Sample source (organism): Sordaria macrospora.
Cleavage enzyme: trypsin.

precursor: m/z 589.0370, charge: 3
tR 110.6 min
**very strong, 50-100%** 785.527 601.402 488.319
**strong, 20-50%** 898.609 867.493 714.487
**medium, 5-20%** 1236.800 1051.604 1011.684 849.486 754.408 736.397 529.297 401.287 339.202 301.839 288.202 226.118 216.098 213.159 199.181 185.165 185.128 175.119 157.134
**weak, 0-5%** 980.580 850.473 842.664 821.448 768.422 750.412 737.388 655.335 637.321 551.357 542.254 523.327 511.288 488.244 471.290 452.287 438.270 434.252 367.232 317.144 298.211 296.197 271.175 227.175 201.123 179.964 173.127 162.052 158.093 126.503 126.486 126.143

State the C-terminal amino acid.
Arginine (R)

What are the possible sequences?
1) VLSQTPQLIALLSIIR, firm

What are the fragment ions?
y1 at 175.12, y2 at 288.20, y3 at 401.29, y4 at 488.32, y5 at 601.40, y6 at 714.49, y7 at 785.53, y8 at 898.61, y9 at 1011.68, y11 at 1236.80, b2 at 213.16, b5 at 529.30, b7 at 754.41, b8 at 867.49, b9 at 980.58, b10 at 1051.60, y1-17 at 158.09, y2-17 at 271.18, y4-17 at 471.29, b5-18 at 511.29, b7-18 at 736.40, b7-17 at 737.39, b8-18 at 849.49, b8-17 at 850.47, a2 at 185.17, internal IA-28 at 157.13, internal LS-28 at 173.13, internal IA at 185.13, internal LI-28 at 199.18, internal LS at 201.12, internal SQ at 216.10, internal PQ at 226.12, internal LI at 227.18, internal LIA at 298.21, internal SQT at 317.14, internal PQL at 339.20, internal PQLI at 452.29, internal PQLIA at 523.33